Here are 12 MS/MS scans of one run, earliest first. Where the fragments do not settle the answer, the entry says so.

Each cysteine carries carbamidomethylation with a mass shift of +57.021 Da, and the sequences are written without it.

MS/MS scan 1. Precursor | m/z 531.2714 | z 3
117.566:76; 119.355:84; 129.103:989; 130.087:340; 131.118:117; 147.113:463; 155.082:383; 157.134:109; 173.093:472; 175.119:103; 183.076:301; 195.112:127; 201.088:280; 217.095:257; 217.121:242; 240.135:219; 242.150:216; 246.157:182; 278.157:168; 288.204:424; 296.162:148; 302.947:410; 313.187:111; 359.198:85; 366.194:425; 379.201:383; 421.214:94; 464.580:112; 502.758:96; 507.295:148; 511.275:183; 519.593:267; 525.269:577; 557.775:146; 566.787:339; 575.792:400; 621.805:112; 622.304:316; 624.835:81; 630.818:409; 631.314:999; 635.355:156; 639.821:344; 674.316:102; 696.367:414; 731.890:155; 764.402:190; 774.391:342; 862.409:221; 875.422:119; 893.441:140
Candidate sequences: {"EALQEKEEQKTMK": "firm"}
Elemental formula: C66H114N18O25S; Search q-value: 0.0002; Stretches of unproven order: none
Peak identities: 129.103 y1-H2O | 130.087 y1-NH3 | 147.113 y1 | 173.093 a2 | 183.076 b2-H2O | 201.088 b2 | 242.150 int. LQ | 278.157 y2 | 296.162 b3-H2O | 313.187 int. ALQ | 379.201 y3 | 464.580 y11+++ | 502.758 y8-NH3++ | 507.295 y4 | 511.275 y8++ | 525.269 precursor-H2O+++ | 566.787 y9-H2O++ | 575.792 y9++ | 630.818 y10-H2O++ | 631.314 y10-NH3++ | 635.355 y5 | 639.821 y10++ | 696.367 y11++ | 731.890 y12++ | 764.402 y6 | 875.422 y7-H2O | 893.441 y7

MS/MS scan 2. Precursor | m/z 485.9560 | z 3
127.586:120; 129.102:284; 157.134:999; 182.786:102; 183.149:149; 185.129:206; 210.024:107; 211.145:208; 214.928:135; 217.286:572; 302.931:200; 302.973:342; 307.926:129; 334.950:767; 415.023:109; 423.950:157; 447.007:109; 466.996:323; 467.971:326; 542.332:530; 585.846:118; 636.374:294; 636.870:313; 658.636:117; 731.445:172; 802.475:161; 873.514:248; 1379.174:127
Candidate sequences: {"AITSPLAAGSKPSKK": "good"}
Elemental formula: C64H114N18O20; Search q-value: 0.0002; Stretches of unproven order: A1-I2, P5-L6, G9-K15
Peak identities: 129.102 y1-H2O | 157.134 a2 | 185.129 b2 | 542.332 y11++ | 585.846 y12++ | 636.374 y13++ | 731.445 y7 | 802.475 y8 | 873.514 y9

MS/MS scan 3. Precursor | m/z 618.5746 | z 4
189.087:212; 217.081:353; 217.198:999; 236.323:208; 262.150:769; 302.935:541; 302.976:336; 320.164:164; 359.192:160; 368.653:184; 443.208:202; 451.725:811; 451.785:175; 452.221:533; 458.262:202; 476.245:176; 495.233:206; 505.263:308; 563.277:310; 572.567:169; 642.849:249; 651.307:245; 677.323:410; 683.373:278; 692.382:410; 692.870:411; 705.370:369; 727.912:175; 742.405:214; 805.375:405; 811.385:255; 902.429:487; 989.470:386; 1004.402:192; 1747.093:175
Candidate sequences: {"TEKVKDPKTAADVVSPGANSVDSR": "good"}
Elemental formula: C103H175N31O39; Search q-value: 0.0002; Stretches of unproven order: T1-K3, K5-D12, G17-A18, V21-D22, S23-R24
Peak identities: 262.150 y2 | 359.192 b3 | 443.208 y9-NH3++ | 451.725 y9++ | 458.262 b4 | 476.245 y4 | 495.233 y10++ | 563.277 y5 | 642.849 b12++ | 677.323 y6 | 683.373 b6-H2O | 692.382 b13++ | 805.375 y8 | 902.429 y9 | 989.470 y10

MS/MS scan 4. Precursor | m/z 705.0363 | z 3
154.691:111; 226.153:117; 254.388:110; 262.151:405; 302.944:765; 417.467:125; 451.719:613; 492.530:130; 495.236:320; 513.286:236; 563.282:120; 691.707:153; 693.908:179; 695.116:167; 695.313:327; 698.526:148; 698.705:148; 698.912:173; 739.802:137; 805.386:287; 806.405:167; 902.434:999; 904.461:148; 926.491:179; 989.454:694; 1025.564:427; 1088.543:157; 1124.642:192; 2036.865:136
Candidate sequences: {"VKDPKTAADVVSPGANSVDSR": "good"}
Elemental formula: C88H149N27O33; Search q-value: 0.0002; Stretches of unproven order: V1-D9, G14-N16, S17-D19, S20-R21
Peak identities: 262.151 y2 | 451.719 y9++ | 495.236 y10++ | 513.286 b10++ | 563.282 y5 | 805.386 y8 | 902.434 y9 | 926.491 b9 | 989.454 y10 | 1025.564 b10 | 1088.543 y11 | 1124.642 b11

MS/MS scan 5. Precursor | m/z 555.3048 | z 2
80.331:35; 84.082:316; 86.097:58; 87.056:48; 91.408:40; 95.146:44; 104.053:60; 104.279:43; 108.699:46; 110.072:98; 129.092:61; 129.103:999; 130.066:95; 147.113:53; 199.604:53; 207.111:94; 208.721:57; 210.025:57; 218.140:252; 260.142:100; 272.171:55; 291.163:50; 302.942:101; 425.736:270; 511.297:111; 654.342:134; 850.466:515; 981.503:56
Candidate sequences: {"KMPVSYLGSK": "firm"}
Elemental formula: C50H84N12O14S; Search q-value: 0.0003; Stretches of unproven order: P3-V4, S5-L7, G8-S9
Peak identities: 84.082 imm(K-NH3) | 86.097 imm(L/I) | 104.053 imm(M) | 129.103 y1-H2O | 147.113 y1 | 260.142 b2 | 291.163 y3 | 425.736 y8++ | 654.342 y6 | 850.466 y8 | 981.503 y9

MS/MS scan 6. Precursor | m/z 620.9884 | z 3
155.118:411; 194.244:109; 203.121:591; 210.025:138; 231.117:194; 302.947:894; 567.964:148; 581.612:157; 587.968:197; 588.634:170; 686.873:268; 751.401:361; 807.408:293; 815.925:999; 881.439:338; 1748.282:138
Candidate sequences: {"VMEEEGLKDEEKRLR": "good"}
Elemental formula: C77H133N23O28S; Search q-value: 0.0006; Stretches of unproven order: E5-R15
Peak identities: 203.121 a2 | 231.117 b2 | 587.968 y14+++ | 686.873 y11++ | 751.401 y12++ | 807.408 y13-NH3++ | 815.925 y13++ | 881.439 y14++

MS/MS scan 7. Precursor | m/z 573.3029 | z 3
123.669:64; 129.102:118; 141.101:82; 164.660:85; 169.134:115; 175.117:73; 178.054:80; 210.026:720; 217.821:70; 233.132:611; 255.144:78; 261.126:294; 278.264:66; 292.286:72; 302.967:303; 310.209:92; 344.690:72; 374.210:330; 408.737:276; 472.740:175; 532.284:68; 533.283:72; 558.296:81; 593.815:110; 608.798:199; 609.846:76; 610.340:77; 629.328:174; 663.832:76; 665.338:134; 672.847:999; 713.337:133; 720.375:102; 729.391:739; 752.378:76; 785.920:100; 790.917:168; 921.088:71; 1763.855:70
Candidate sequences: {"M[Oxidation]LISAASPDIRDREK": "firm"}
Elemental formula: C71H124N22O25S; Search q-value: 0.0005; Stretches of unproven order: S7-D9, I10-K15
Peak identities: 129.102 y1-H2O | 233.132 a2 | 261.126 b2 | 374.210 b3 | 408.737 y6++ | 532.284 b5 | 558.296 y9++ | 593.815 y10++ | 629.328 y11++ | 663.832 y12-H2O++ | 672.847 y12++ | 720.375 y13-H2O++ | 729.391 y13++ | 785.920 y14++

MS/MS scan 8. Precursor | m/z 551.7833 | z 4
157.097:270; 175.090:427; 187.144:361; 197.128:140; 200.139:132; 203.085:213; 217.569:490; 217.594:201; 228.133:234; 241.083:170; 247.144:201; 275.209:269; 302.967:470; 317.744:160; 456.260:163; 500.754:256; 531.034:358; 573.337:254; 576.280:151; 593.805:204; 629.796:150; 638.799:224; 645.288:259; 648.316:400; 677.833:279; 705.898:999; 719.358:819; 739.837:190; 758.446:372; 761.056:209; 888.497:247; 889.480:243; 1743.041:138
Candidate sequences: {"QKKLEVAMEEEGLADEEKK": "good"}
Elemental formula: C93H158N24O35S; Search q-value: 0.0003; Stretches of unproven order: Q1-V6, A7-M8, G12-L13, D15-E17
Peak identities: 275.209 y2 | 456.260 b8-NH3++ | 500.754 y9-H2O++ | 593.805 b10++ | 629.796 y11-H2O++ | 638.799 y11++ | 648.316 y5 | 677.833 b12-H2O++ | 719.358 y6 | 739.837 y13++ | 889.480 y8

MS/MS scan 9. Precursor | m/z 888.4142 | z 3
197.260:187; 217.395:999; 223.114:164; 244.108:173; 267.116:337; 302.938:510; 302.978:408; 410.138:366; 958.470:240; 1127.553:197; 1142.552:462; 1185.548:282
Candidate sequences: {"MYDLQYQGGHKEAPSPTCPDLGAK": "tentative"}
Peak identities: 267.116 a2 | 410.138 b3 | 958.470 y9 | 1127.553 y21++ | 1142.552 y11

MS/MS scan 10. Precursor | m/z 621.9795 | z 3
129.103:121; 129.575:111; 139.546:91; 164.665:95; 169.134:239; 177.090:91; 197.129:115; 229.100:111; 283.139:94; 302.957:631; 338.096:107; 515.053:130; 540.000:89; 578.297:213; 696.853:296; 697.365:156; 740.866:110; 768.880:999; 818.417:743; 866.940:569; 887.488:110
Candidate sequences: {"MPVGSPLLRDNVCYSR": "good"}
Elemental formula: C79H130N24O24S2; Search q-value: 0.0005; Stretches of unproven order: G4-S5, P6-R16
Peak identities: 169.134 int. PV-CO | 197.129 int. PV | 229.100 b2 | 578.297 y15+++ | 696.853 y11++ | 768.880 y13++ | 818.417 y14++ | 866.940 y15++

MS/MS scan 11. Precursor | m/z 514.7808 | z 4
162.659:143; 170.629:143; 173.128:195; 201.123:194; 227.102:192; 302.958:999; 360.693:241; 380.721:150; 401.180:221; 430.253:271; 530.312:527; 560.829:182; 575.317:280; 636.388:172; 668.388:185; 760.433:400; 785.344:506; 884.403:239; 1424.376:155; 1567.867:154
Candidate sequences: {"RDEPTGEVLSLVGKLEGTR": "good"}
Elemental formula: C87H150N26O31; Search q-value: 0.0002; Stretches of unproven order: R1-E3, P4-E7, S10-L11, G13-K14, L15-R19
Peak identities: 173.128 int. LS-CO | 201.123 int. LS | 227.102 int. EP | 380.721 y7++ | 401.180 b3 | 430.253 y8++ | 530.312 y10++ | 575.317 y5 | 636.388 y12++ | 760.433 y7 | 785.344 b7 | 884.403 b8

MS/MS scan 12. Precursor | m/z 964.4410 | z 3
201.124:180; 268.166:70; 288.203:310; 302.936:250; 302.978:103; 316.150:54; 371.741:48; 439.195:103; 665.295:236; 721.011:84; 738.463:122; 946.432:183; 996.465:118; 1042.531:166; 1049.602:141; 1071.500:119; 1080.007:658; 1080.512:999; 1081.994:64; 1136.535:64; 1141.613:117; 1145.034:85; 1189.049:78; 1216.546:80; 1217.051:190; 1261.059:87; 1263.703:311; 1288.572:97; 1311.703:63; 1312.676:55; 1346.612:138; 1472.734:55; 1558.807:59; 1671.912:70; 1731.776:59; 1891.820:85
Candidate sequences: {"SLDGSGSEPAVCEMCGIVGTREAFFSK": "good"}
Elemental formula: C121H191N33O43S3; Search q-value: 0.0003; Stretches of unproven order: S1-L2, G4-S5, G6-E8, P9-V11, C12-C15, G16-I17, G19-K27
Peak identities: 201.124 b2 | 268.166 int. PAV | 316.150 b3 | 946.432 y16++ | 1042.531 y9 | 1071.500 y19-NH3++ | 1080.007 y19++ | 1080.512 y19++ iso1 | 1141.613 y10 | 1216.546 y22++ | 1217.051 y22++ iso1 | 1288.572 y24++ | 1311.703 y12 | 1891.820 y16

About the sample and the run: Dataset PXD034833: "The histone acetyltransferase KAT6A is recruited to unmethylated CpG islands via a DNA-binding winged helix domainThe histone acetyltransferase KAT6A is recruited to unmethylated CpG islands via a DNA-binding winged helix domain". Organism(s): Homo sapiens. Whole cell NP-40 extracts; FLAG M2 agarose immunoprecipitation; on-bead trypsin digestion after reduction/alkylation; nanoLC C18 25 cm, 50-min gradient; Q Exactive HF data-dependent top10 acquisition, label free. Experimental condition: strain: HEK293; material: cells; extract: FLAG immunoprecipitation. Peptides were generated by digestion with trypsin. Fragmentation by HCD; spectra measured on Q Exactive HF.